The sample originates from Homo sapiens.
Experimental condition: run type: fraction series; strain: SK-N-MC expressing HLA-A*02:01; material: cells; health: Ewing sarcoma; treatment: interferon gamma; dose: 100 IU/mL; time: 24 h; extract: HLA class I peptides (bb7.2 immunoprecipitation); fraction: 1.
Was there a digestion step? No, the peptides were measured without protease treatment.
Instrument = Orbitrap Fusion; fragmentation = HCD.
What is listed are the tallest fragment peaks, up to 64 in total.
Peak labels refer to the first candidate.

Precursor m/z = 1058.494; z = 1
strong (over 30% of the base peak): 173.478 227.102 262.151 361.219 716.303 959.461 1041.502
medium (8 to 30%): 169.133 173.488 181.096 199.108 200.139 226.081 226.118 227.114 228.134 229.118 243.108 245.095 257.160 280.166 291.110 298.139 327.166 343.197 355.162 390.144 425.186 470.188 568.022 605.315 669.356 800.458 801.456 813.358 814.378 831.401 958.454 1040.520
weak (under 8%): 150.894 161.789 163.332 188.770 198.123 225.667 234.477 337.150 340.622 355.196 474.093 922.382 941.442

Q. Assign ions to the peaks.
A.
y2-H2O	228.134
b2	243.108
y3	343.197
b3	390.144
y6	669.356
b6	716.303
b7	813.358

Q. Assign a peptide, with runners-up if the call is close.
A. NQM[+15.9949]PTQPQV - 99%

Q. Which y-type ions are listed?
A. y3 and y6.

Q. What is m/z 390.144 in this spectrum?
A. Assignment for m/z 390.144: b3, i.e. the first 3 residues (NQM), charge 1+.

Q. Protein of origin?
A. Histone acetyltransferase p300 (EP300, Q09472), residues 478 to 486.

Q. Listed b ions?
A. b2, b3, b6 and b7.